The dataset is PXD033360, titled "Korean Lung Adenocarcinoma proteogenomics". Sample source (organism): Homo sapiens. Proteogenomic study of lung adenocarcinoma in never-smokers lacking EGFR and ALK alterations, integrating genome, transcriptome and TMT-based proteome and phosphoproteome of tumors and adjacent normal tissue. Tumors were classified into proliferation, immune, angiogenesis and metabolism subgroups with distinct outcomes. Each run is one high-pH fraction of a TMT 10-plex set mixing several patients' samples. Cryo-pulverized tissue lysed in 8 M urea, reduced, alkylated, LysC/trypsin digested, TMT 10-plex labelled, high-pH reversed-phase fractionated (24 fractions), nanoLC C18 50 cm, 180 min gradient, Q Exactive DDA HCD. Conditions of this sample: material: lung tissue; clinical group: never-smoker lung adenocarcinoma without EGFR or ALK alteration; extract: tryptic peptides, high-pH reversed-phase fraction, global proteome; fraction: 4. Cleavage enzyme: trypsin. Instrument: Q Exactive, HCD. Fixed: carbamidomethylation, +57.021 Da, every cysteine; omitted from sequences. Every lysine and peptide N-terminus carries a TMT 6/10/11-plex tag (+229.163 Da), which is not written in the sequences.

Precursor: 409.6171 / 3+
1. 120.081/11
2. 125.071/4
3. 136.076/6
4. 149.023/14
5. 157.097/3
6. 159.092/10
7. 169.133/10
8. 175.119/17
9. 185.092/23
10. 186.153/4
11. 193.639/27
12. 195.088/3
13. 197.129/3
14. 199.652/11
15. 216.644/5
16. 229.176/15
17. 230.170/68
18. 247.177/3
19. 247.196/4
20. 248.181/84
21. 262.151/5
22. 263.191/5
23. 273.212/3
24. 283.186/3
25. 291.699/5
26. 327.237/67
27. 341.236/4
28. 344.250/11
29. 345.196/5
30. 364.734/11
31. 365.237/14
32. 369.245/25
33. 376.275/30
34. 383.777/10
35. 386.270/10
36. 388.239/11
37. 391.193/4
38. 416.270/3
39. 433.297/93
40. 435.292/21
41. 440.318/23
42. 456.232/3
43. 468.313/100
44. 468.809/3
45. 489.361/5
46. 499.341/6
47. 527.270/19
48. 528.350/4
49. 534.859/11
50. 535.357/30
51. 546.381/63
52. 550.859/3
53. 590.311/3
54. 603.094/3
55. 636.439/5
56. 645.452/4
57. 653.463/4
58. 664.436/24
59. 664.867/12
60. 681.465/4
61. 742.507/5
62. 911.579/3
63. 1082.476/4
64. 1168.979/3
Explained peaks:
b1²⁺	193.639
cleaved tag	230.170
b3-NH3²⁺	283.186
b3²⁺	291.699
b4²⁺	341.236
y1	376.275
b1	386.270
y2-NH3	416.270
y2	433.297
b2-NH3	468.313
y3	546.381
y4	645.452
a4	653.463
b4-NH3	664.436
b4	681.465
y5	742.507
Best candidate: RVPVLGK
Chance of being right: 0.99
Lower-ranked matches: n/a
Molecular formula: C51[13C]8H105N13[15N]2O12
Error: +1.5 ppm
Intensity explained: 45%
Bond coverage: 6 of 6
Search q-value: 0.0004
Precursor neutral mass: 1225.829 Da
Order not shown by the fragments: none